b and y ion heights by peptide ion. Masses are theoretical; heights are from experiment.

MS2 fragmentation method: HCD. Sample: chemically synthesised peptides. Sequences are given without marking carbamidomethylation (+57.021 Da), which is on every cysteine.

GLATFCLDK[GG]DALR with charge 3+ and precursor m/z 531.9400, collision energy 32
171.113/789 = b2;
175.119/450 = y1;
242.150/140 = b3;
288.203/280 = y2;
358.706/70 = y5^2;
359.240/310 = y3;
474.267/430 = y4;
552.777/539 = y8^2;
626.311/589 = y9^2;
676.835/270 = y10^2;
712.354/290 = y11^2;
716.405/460 = y5;
831.432/939 = y6;
944.516/999 = y7;
1104.547/769 = y8;
1251.615/190 = y9

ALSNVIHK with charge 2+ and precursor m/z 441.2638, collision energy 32
147.113/90 = y1;
185.128/260 = b2;
272.160/30 = b3;
284.172/490 = y2;
349.203/80 = y6^2;
397.256/160 = y3;
405.745/80 = y7^2;
485.272/30 = b5;
496.324/90 = y4;
610.367/140 = y5;
697.399/999 = y6;
735.415/10 = b7;
810.483/50 = y7

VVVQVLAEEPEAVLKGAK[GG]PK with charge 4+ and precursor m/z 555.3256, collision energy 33
147.113/30 = y1;
199.144/180 = b2;
244.166/240 = y2;
298.213/80 = b3;
371.732/20 = y6^2;
417.919/220 = y11^3;
426.271/360 = b4;
428.274/30 = y7^2;
477.808/30 = y8^2;
486.303/50 = y3;
513.327/120 = y9^2;
525.340/320 = b5;
557.341/20 = y4;
565.321/30 = y15^3;
577.848/90 = y10^2;
614.362/290 = y5;
626.375/999 = y11^2;
638.424/80 = b6;
690.896/120 = y12^2;
691.397/80 = b19^3;
709.461/50 = b7;
742.457/140 = y6;
755.417/150 = y13^2;
790.936/230 = y14^2;
838.503/30 = b8;
847.478/50 = y15^2;
855.541/140 = y7;
897.012/20 = y16^2;
954.609/60 = y8;
1025.647/40 = y9;
1154.689/20 = y10;
1251.742/50 = y11

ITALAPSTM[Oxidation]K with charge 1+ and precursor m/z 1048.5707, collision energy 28
286.176/70 = b3;
294.148/30 = y2;
395.196/50 = y3;
399.260/40 = b4;
470.297/80 = b5;
482.228/20 = y4;
567.350/10 = b6;
579.281/999 = y5;
650.318/210 = y6;
755.430/20 = b8;
763.402/50 = y7;
834.439/40 = y8;
902.465/20 = b9;
935.487/20 = y9